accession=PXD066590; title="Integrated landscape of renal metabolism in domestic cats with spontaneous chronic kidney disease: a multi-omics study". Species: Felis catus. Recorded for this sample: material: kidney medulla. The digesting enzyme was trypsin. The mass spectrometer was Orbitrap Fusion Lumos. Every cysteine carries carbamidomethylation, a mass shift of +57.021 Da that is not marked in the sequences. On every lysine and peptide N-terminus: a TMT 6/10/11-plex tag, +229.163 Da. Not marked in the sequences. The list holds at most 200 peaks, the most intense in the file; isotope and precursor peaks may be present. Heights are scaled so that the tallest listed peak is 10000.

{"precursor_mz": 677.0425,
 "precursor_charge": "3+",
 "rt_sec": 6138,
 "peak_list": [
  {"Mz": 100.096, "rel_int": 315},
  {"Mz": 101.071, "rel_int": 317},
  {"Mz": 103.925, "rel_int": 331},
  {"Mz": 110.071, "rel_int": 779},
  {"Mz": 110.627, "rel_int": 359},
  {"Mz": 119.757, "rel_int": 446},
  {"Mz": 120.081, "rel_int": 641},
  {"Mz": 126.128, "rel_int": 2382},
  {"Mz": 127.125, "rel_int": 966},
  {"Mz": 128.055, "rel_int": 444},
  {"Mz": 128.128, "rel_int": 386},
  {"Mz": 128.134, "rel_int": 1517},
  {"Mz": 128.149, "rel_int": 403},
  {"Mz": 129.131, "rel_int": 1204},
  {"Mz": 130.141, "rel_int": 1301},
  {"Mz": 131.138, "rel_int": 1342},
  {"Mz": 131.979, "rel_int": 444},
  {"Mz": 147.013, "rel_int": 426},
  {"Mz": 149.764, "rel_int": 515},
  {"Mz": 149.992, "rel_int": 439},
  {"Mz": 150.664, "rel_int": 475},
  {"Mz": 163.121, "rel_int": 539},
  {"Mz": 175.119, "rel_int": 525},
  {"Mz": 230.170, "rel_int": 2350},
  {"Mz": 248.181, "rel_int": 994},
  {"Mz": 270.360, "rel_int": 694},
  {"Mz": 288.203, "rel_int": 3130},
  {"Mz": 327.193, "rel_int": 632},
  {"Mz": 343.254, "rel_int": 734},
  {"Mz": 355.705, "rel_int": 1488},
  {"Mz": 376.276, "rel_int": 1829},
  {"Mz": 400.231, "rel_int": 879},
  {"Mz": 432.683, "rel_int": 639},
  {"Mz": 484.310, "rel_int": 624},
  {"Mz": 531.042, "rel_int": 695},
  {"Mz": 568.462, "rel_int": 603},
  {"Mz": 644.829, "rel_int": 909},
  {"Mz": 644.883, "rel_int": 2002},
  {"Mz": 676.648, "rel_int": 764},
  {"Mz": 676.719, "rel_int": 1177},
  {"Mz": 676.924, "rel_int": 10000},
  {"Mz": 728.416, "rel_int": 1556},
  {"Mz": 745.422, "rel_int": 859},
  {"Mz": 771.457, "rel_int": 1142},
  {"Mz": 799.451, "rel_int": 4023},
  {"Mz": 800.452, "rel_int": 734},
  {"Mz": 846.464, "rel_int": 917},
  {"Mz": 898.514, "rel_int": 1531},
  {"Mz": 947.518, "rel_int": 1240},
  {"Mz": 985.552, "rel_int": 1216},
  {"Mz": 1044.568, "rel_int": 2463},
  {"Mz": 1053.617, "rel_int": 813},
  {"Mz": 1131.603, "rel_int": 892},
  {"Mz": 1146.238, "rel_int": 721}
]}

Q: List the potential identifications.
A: LPSGSGAVSPTTGSVVDIR
Chance of being right: 99%

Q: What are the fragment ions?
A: 175.119 y1 | 288.203 y2 | 745.422 y7 | 846.464 y8 | 947.518 y9 | 1044.568 y10 | 1131.603 y11 | 343.254 b1 | 728.416 b6 | 799.451 b7 | 898.514 b8 | 985.552 b9 | 771.457 a7 | 230.170 cleaved tag | 126.128 reporter | 127.125 reporter | 128.128 reporter | 128.134 reporter | 129.131 reporter | 130.141 reporter | 131.138 reporter | 800.452 b7 M+1

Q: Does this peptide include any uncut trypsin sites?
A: Count: 0.

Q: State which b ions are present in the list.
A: b1, b6, b7, b8 and b9.